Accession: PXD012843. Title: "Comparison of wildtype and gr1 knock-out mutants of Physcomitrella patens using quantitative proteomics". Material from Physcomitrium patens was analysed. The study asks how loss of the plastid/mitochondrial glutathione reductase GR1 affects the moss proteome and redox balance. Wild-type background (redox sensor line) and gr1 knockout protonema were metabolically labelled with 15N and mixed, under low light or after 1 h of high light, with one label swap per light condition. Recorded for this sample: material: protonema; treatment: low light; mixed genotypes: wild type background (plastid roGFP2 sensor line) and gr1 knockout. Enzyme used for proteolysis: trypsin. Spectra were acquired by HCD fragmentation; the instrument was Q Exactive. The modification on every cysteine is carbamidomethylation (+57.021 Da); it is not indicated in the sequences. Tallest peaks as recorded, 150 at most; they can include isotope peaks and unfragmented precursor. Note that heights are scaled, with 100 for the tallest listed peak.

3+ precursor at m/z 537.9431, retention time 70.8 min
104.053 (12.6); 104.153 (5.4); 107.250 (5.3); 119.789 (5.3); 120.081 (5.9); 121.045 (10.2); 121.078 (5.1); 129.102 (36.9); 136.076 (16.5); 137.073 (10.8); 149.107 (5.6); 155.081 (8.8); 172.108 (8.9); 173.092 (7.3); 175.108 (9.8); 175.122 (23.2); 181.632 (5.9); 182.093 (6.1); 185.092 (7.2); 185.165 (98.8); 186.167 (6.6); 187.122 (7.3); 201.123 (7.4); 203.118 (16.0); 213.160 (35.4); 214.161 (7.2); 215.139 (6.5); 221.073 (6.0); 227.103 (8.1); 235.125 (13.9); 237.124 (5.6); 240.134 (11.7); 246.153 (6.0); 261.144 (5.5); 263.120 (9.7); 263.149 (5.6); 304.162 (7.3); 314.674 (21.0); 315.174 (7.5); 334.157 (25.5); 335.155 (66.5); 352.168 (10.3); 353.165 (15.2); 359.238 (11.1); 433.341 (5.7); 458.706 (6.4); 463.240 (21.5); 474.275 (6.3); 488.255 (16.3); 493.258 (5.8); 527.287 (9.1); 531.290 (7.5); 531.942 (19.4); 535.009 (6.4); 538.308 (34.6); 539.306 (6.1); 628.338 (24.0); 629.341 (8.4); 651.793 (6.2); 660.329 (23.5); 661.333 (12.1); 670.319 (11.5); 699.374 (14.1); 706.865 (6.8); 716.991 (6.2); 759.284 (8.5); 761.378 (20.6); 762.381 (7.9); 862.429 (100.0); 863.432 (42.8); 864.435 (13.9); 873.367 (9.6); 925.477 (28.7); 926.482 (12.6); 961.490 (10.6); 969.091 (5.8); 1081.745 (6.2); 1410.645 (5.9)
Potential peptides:
1) QAMVEKPEAPEVQR (0.99)
PTMs: none
Monoisotopic mass: 1610.8086 Da
Precursor error: -0.7 ppm
Share of listed intensity explained: 23%
Bond coverage: 7 of 13
Source protein: Rieske domain-containing protein (LOC112278671, A0A2K1L0G0)
Order not fixed by the main ion series: Q1-A2, M3-E5, P7-E8, E11-Q13
Fragment matches: 104.053 = M immonium, 172.108 = a2, 175.122 = y1, 182.093 = b2-H2O, 314.674 = y5++, 315.174 = y5++ iso1, 463.240 = y8++, 488.255 = int(MVEK), 527.287 = y9++, 531.290 = y4, 531.942 = parent-H2O+++, 628.338 = y5, 629.341 = y5 iso1, 670.319 = b6-NH3, 699.374 = y6, 706.865 = y12++, 925.477 = y8, 926.482 = y8 iso1
Probable second peptide in the scan: IVTTGEDLAR, 2+, precursor 537.79. Ions: 213.160 = b2, 359.238 = y3, 660.329 = y6, 761.378 = y7, 862.429 = y8, 961.490 = y9